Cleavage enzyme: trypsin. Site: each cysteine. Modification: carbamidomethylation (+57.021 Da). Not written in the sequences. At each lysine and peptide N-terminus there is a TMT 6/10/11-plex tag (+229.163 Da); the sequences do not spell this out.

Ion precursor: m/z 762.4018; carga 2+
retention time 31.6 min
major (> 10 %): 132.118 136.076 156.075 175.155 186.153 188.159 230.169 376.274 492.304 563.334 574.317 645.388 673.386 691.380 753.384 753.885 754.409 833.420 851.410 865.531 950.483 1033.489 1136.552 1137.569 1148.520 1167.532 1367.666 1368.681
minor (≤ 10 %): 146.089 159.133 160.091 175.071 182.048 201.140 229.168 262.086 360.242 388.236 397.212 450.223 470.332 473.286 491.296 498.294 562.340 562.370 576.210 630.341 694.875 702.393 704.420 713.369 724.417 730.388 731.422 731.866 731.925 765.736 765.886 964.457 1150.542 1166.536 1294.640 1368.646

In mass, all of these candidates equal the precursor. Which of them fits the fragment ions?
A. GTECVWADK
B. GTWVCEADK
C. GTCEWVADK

B

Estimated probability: 99%
Peak labels: tag ion (230.17) | a2+ (360.24) | y1+ (376.27) | b2+ (388.24) | y2-H2O+ (473.29) | y2+ (491.30) | y3+ (562.34) | b3+ (574.32) | a4+ (645.39) | b4+ (673.39) | y4+ (691.38) | prec-H2O++ (753.38) | prec-NH3++ (753.89) | b5+ (833.42) | y5+ (851.41) | y6+ (950.48) | b7+ (1033.49) | y7+ (1136.55) | b8+ (1148.52)